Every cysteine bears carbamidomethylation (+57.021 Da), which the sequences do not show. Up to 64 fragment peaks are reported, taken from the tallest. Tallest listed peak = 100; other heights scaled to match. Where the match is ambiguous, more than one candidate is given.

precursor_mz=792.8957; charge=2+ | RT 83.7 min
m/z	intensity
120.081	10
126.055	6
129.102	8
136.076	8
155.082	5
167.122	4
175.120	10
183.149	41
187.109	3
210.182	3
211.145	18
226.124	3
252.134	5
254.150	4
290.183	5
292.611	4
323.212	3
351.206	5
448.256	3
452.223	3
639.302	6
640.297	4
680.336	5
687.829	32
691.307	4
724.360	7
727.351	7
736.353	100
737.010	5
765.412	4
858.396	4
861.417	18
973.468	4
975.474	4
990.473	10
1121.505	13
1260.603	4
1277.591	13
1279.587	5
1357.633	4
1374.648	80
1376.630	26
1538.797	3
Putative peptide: LPPGVMEHFETATR
Chance of being right: 99%
Competing matches: n/a
Mods: none
Elemental formula: C70H109N19O21S
Error: +0.1 ppm
Cleavages seen: 8 of 13
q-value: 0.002
Neutral mass: 1583.777 Da
Specificity: one end was not made by the enzyme
Peak identities:
  120.081 immonium F
  155.082 int PG
  175.120 y1
  183.149 a2
  211.145 b2
  252.134 int PPG
  254.150 int PGV
  290.183 b3-H2O
  351.206 int PPGV
  448.256 y4
  639.302 y11^2
  687.829 y12^2
  724.360 b7
  727.351 y13-H2O^2
  736.353 y13^2
  990.473 y8
  1121.505 y9
  1277.591 y11
  1357.633 y12-NH3
  1374.648 y12

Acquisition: Digestion was done with trypsin. Measurements were performed with Q Exactive HF as the instrument.